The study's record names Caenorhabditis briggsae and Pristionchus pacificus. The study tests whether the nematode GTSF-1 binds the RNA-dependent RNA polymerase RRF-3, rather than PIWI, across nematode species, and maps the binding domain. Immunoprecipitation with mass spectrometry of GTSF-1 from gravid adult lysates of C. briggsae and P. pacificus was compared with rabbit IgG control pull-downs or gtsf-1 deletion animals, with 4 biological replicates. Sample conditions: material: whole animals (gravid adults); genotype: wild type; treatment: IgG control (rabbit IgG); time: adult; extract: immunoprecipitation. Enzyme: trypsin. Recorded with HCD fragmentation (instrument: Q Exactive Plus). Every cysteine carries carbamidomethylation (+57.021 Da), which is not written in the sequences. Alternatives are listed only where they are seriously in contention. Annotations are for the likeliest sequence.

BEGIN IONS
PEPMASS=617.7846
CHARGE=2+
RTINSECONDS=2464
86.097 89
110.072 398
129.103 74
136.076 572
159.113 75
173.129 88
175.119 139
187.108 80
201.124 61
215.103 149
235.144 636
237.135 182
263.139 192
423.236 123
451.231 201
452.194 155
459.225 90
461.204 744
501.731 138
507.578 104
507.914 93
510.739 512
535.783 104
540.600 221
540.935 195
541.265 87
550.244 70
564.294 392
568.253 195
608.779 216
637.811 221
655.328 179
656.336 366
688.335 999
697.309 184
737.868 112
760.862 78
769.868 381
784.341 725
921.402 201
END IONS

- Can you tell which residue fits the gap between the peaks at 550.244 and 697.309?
  The match is phenylalanine (F): gap 147.065, residue mass 147.068.

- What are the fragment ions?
  y1 = 175.12; y4 = 550.24; y5 = 697.31; y6 = 784.34; y7 = 921.40; y7++ = 461.20; y8++ = 510.74; y9++ = 568.25; b2 = 215.10; b4 = 451.23; y7-H2O++ = 452.19; y8-H2O++ = 501.73; a2 = 187.11; a4 = 423.24; p-H2O++ = 608.78; internal VH = 237.14; imm H = 110.07

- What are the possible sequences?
  VDVHSFCQSR, probability 99%